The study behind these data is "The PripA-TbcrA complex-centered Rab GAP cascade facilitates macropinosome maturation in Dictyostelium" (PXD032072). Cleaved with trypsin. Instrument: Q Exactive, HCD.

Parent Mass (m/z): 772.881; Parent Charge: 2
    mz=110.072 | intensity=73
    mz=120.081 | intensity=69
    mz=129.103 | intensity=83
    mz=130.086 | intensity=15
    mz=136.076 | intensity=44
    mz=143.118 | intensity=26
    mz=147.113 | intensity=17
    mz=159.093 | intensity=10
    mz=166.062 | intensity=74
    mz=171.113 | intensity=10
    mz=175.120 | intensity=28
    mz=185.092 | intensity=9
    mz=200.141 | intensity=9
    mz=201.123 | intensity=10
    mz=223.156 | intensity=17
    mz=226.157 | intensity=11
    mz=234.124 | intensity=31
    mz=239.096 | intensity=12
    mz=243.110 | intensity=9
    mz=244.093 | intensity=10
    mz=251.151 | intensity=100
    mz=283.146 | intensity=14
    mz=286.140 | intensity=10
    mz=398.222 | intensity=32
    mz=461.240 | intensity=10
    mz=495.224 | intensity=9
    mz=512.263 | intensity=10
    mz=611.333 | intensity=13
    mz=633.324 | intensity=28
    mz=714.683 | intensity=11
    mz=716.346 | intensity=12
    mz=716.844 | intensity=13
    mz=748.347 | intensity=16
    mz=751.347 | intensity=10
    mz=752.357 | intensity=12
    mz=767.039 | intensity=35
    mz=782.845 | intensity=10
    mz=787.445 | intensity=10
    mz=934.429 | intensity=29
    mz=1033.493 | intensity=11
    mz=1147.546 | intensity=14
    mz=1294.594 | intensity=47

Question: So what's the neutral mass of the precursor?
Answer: The neutral mass is 1543.747 Da, from (m/z − 1.00728) × 2.

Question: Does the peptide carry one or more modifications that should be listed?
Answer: The answer is no.

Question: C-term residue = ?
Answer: Lysine (K)

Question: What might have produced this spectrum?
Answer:
1. IHFNVWDTAGQEK [0.99]

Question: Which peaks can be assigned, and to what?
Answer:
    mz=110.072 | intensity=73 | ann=imm(H)
    mz=120.081 | intensity=69 | ann=imm(F)
    mz=129.103 | intensity=83 | ann=y1-H2O
    mz=130.086 | intensity=15 | ann=y1-NH3
    mz=136.076 | intensity=44 | ann=unassigned
    mz=143.118 | intensity=26 | ann=unassigned
    mz=147.113 | intensity=17 | ann=y1
    mz=159.093 | intensity=10 | ann=imm(W)
    mz=166.062 | intensity=74 | ann=unassigned
    mz=171.113 | intensity=10 | ann=unassigned
    mz=175.120 | intensity=28 | ann=unassigned
    mz=185.092 | intensity=9 | ann=unassigned
    mz=200.141 | intensity=9 | ann=unassigned
    mz=201.123 | intensity=10 | ann=unassigned
    mz=223.156 | intensity=17 | ann=a2
    mz=226.157 | intensity=11 | ann=unassigned
    mz=234.124 | intensity=31 | ann=unassigned
    mz=239.096 | intensity=12 | ann=unassigned
    mz=243.110 | intensity=9 | ann=unassigned
    mz=244.093 | intensity=10 | ann=unassigned
    mz=251.151 | intensity=100 | ann=b2
    mz=283.146 | intensity=14 | ann=unassigned
    mz=286.140 | intensity=10 | ann=unassigned
    mz=398.222 | intensity=32 | ann=b3
    mz=461.240 | intensity=10 | ann=y4
    mz=495.224 | intensity=9 | ann=unassigned
    mz=512.263 | intensity=10 | ann=b4
    mz=611.333 | intensity=13 | ann=b5
    mz=633.324 | intensity=28 | ann=y6
    mz=714.683 | intensity=11 | ann=unassigned
    mz=716.346 | intensity=12 | ann=y12²⁺
    mz=716.844 | intensity=13 | ann=y12²⁺ isotope
    mz=748.347 | intensity=16 | ann=y7
    mz=751.347 | intensity=10 | ann=unassigned
    mz=752.357 | intensity=12 | ann=unassigned
    mz=767.039 | intensity=35 | ann=unassigned
    mz=782.845 | intensity=10 | ann=unassigned
    mz=787.445 | intensity=10 | ann=unassigned
    mz=934.429 | intensity=29 | ann=y8
    mz=1033.493 | intensity=11 | ann=y9
    mz=1147.546 | intensity=14 | ann=y10
    mz=1294.594 | intensity=47 | ann=y11

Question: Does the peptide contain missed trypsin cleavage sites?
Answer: None.

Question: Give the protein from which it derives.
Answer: GTP-binding nuclear protein Ran (ranA, P33519), residues 55 to 67.